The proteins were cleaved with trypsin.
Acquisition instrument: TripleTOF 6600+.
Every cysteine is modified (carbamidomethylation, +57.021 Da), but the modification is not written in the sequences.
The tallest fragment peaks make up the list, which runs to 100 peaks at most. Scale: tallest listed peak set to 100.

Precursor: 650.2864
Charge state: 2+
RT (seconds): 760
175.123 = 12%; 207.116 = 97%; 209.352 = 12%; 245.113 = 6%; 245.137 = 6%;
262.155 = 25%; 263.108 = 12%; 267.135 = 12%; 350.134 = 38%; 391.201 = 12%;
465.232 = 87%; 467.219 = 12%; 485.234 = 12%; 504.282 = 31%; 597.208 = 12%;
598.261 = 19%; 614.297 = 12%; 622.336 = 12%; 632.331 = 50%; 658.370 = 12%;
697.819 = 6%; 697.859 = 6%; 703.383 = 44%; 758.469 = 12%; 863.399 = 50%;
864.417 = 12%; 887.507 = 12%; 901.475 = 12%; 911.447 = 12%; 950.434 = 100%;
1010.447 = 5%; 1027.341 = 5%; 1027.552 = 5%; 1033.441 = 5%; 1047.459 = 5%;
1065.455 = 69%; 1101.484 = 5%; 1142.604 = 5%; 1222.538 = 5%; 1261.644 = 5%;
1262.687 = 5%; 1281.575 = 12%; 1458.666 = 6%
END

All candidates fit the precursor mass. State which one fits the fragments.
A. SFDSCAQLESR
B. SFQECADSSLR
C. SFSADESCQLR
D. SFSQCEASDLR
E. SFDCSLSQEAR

SFDSCAQLESR, labeled A. How many b and y ions does each candidate match? 10 for A, 1 for B, 1 for C, 1 for D and 5 for E.

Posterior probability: 0.99
Peak assignments:
| m/z | ion |
|---|---|
| 207.116 | a2 |
| 262.155 | y2 |
| 350.134 | b3 |
| 391.201 | y3 |
| 504.282 | y4 |
| 597.208 | b5 |
| 598.261 | y10-17^2 |
| 632.331 | y5 |
| 703.383 | y6 |
| 863.399 | y7 |
| 950.434 | y8 |
| 1047.459 | y9-18 |
| 1065.455 | y9 |